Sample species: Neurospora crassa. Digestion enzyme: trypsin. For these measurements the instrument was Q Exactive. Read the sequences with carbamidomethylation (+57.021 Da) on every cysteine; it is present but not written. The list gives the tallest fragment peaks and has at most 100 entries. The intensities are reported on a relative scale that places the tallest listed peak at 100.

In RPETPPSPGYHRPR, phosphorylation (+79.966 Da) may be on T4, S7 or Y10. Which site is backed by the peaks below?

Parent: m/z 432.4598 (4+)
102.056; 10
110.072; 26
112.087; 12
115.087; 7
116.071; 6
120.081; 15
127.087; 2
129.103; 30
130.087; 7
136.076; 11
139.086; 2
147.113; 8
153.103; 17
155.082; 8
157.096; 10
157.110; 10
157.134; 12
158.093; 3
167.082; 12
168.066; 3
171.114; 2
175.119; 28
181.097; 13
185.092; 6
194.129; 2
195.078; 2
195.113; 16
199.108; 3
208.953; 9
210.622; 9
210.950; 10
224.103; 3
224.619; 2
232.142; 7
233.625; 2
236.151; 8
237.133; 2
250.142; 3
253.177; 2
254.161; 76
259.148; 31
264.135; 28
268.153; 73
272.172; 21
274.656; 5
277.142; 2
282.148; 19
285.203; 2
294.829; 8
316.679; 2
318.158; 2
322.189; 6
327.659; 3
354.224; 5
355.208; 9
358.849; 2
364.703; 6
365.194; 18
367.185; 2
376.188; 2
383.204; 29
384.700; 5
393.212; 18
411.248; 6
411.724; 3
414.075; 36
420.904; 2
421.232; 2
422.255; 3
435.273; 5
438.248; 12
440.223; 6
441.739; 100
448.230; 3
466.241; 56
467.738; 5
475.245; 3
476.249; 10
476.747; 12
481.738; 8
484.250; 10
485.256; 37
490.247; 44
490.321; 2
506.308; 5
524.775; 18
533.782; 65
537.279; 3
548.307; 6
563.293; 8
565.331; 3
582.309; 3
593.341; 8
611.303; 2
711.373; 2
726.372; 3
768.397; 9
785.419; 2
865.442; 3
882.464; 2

y8(2+) at 485.256, y9(2+) at 533.782 and y10(2+) at 582.309: consistent with T4, not with S7. T4 accounts for y7(2+) at 441.739, y8(2+) at 485.256 and y9(2+) at 533.782, which Y10 cannot do. The modification resides on T4; written in full, RPET[Phospho]PPSPGYHRPR.

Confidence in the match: good, 95%
What each peak is:
102.056  imm. E
110.072  imm. H
112.087  imm. R-NH3
127.087  int(PG-CO)
136.076  imm. Y
155.082  int(PG)
157.096  int(PS-CO)
157.110  y1-H2O
158.093  y1-NH3
167.082  int(PS-H2O)
175.119  y1
185.092  int(PS)
195.113  int(PP)
233.625  b4-H3PO4(2+)
236.151  b2-H2O
237.133  b2-NH3
254.161  b2
272.172  y2
274.656  y4-NH3(2+)
282.148  b5-H3PO4(2+)
294.829  y7(3+)
355.208  a3
364.703  y5(2+)
365.194  b3-H2O
383.204  b3
384.700  y6-NH3(2+)
393.212  y6(2+)
411.248  y3-NH3
441.739  y7(2+)
466.241  b4-H3PO4
476.249  y8-H2O(2+)
476.747  y8-NH3(2+)
485.256  y8(2+)
524.775  y9-H2O(2+)
533.782  y9(2+)
548.307  y4-NH3
563.293  b5-H3PO4
565.331  y4
582.309  y10(2+)
611.303  int(PGYHR)
711.373  y5-NH3
768.397  y6-NH3
785.419  y6
865.442  y7-NH3
882.464  y7